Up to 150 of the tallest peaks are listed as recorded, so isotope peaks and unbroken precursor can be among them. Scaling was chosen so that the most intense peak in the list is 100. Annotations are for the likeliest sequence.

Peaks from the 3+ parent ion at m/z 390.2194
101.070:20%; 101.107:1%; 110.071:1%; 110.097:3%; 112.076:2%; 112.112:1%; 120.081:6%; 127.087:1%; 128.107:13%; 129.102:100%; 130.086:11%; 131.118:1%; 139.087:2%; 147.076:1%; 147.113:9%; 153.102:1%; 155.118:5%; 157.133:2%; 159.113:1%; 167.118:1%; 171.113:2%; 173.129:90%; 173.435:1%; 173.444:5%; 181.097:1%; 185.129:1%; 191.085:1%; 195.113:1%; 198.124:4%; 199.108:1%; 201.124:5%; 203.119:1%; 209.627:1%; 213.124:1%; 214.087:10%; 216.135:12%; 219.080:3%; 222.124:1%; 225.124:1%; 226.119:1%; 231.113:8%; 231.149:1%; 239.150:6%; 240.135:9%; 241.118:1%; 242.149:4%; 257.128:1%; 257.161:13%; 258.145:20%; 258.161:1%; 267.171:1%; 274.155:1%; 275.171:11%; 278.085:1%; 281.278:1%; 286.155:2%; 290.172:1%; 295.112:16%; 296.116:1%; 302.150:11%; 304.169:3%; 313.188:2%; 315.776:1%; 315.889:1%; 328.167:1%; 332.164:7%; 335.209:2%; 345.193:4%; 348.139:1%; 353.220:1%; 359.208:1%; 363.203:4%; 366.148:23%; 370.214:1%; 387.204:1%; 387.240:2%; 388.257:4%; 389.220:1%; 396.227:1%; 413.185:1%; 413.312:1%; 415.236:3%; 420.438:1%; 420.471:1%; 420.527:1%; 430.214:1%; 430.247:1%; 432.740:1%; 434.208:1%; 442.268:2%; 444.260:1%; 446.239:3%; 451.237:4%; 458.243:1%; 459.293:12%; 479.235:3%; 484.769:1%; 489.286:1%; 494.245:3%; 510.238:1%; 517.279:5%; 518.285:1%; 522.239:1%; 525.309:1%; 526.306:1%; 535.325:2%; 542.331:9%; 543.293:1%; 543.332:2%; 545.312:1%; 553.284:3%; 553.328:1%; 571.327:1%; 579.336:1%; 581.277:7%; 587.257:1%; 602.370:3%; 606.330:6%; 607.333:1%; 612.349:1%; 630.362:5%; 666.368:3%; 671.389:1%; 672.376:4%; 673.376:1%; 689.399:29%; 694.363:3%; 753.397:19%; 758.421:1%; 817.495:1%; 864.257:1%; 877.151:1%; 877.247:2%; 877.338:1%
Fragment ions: 147.113 is y1+, 275.171 is y2+, 388.257 is y3+, 459.293 is y4+, 606.330 is y5+, 753.397 is y6+, 484.769 is y8++, 201.124 is b2+, 129.102 is y1-H2O+, 130.086 is y1-NH3+, 257.161 is y2-H2O+, 258.145 is y2-NH3+, 442.268 is y4-NH3+, 542.331 is y5-CH4SO+, 689.399 is y6-CH4SO+, 817.495 is y7-CH4SO+, 432.740 is y7-NH3++, 545.312 is b5-H2O+, 173.129 is a2+, 313.188 is internal AIQ, 332.164 is internal M[Oxidation]AI, 345.193 is internal SKF-H2O, 363.203 is internal SKF, 366.148 is internal FM[Oxidation]A, 479.235 is internal FM[Oxidation]AI, 494.245 is internal KFM[Oxidation]A, 510.238 is internal SKFM[Oxidation], 101.070 is immonium Q, 101.107 is immonium K, 120.081 is immonium F, 543.332 is y5-CH4SO+ isotope, 607.333 is y5+ isotope
Best hit: TVSKFM[Oxidation]AIQK
ID confidence: 99%
Elemental formula: C52H89N13O15S; Mass error: +3.6 ppm; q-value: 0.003; Protein: Queuine tRNA-ribosyltransferase accessory subunit 2 (QTRT2, Q9H974); Species: Homo sapiens; Neutral mass: 1167.636 Da; Order taken from the database: T1-V2, S3-K4

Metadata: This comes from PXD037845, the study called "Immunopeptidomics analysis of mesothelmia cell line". Sample from Homo sapiens. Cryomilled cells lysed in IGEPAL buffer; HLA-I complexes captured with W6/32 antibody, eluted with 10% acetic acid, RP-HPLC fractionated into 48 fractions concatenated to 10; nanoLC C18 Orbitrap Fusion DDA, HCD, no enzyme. Take into account that no protease digestion was applied to these peptides. Source instrument: Orbitrap Fusion.